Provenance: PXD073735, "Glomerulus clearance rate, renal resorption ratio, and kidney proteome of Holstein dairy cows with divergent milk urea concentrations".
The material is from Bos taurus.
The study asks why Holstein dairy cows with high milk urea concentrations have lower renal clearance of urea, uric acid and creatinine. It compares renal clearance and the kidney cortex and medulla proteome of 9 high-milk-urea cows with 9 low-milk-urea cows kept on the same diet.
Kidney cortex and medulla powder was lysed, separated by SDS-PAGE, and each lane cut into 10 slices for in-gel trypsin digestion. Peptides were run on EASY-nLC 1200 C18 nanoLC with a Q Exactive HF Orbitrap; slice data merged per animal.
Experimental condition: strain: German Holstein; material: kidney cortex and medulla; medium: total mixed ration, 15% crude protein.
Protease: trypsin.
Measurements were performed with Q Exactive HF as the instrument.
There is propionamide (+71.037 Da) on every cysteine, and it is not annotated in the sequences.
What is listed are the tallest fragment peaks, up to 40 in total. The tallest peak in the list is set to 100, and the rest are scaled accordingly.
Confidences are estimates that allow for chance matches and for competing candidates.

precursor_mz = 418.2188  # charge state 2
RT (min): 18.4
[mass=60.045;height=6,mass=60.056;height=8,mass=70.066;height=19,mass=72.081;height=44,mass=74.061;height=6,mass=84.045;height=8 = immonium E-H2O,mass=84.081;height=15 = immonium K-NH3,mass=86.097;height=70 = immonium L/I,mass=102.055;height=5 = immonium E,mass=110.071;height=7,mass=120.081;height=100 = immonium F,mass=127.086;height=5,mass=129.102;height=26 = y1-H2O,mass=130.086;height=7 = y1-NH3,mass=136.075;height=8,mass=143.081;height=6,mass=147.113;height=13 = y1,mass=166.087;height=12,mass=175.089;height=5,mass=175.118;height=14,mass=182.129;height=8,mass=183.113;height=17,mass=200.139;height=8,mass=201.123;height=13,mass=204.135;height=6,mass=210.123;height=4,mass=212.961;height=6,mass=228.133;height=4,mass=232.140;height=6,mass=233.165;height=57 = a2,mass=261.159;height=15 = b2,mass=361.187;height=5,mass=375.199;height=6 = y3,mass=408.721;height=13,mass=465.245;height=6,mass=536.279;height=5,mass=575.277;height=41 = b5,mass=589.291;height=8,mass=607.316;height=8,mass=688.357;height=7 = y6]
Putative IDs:
* FLAENNK	98%
Modifications: none; Calculated mass: 834.4236 Da; Share of listed intensity explained: 59%; Bonds covered: 5 of 6; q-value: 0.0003; Source protein: VPS35 endosomal protein-sorting factor-like (VPS35L, A0ABI0NJF3); Residues: 856-862; Organism: Bos taurus; Neutral mass: 834.423 Da; Order not shown by the fragments: A3-E4